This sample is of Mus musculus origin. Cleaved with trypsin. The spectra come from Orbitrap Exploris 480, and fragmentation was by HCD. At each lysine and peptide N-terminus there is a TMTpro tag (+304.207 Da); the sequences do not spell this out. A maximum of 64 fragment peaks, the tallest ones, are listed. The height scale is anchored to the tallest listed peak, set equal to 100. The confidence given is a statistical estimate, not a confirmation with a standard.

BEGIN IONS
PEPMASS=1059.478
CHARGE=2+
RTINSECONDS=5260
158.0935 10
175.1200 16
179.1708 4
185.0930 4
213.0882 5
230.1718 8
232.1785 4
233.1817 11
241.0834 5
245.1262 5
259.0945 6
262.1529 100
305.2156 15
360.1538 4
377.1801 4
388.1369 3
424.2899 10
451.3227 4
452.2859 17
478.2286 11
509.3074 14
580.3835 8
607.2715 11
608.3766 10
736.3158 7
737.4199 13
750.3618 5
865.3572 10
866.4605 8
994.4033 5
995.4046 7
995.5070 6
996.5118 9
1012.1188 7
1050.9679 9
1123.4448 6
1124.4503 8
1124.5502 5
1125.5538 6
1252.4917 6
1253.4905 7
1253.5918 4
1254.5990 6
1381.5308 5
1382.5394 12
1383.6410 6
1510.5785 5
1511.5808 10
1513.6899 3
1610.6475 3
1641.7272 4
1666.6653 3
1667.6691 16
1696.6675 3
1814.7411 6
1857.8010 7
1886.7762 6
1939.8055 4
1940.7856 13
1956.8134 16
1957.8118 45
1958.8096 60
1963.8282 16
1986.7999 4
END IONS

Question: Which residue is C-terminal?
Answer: That is arginine (R).

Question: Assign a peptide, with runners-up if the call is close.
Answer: FGVEEEEEEEETDSR
Chance of being right: 99%

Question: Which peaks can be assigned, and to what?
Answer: {"158.0935": "y1-17", "175.1200": "y1", "241.0834": "int EE-18", "245.1262": "y2-17", "259.0945": "int EE", "262.1529": "y2", "305.2156": "tag ion", "360.1538": "y3-17", "377.1801": "y3", "388.1369": "int EEE", "424.2899": "a1", "452.2859": "b1", "478.2286": "y4", "509.3074": "b2", "580.3835": "a3", "607.2715": "y5", "608.3766": "b3", "736.3158": "y6", "737.4199": "b4", "865.3572": "y7", "866.4605": "b5", "994.4033": "y8", "995.5070": "b6", "1050.9679": "precursor-17^2", "1123.4448": "y9", "1124.4503": "y9 iso1", "1124.5502": "b7", "1125.5538": "b7 iso1", "1252.4917": "y10", "1253.4905": "y10 iso1", "1253.5918": "b8", "1254.5990": "b8 iso1", "1381.5308": "y11", "1510.5785": "y12", "1666.6653": "y14"}

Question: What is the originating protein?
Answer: Isoform 3 of Nesprin-2 (Syne2, Q6ZWQ0-3), residues 1787 to 1801 (shared; other genes: 4).

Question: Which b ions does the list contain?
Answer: b1, b2, b3, b4, b5, b6, b7 and b8.

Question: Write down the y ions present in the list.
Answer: y1, y2, y3, y4, y5, y6, y7, y8, y9, y10, y11, y12 and y14.

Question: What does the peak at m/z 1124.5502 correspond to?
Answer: m/z 1124.5502, ion b7, the first 7 residues (FGVEEEE), charge 1+.